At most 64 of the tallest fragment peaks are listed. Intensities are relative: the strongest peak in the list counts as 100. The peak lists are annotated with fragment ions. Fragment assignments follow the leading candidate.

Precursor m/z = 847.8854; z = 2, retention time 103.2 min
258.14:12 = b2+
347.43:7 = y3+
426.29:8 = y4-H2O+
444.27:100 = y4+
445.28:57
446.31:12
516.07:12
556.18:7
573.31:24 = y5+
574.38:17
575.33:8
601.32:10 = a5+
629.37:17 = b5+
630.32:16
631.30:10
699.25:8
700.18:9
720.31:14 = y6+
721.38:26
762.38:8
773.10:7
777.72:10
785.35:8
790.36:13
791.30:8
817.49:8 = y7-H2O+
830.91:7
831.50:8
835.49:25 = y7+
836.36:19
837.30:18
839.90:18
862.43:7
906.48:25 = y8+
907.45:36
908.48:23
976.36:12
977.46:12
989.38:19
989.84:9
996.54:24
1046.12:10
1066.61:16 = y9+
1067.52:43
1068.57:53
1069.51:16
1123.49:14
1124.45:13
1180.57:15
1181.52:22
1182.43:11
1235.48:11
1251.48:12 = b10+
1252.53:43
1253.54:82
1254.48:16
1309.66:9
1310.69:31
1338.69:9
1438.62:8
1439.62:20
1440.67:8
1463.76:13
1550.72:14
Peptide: AWEELC(cam)ADFEPLSK
Chance of being right: 99%
Modified residues: carbamidomethylation on C6; Chemical formula: C76H111N17O25S; Calculated mass: 1693.7658 Da; Precursor error: -5.6 ppm; Intensity explained: 23%; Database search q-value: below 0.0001; Observed mass: 1693.756 Da; Residues the ladder does not order: A1-W2, E3-L5, L12-K14

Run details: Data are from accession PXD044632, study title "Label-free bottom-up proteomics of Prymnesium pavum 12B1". The analysed material came from Prymnesium parvum. Conditions of this sample: strain: 12B1; material: lyophilized cell pellet; extract: tryptic peptides (urea/SDS lysate). The digesting enzyme was trypsin. Note that the data were acquired on Orbitrap Fusion with CID fragmentation. MS2 resolution: low (0.5 m/z tolerance).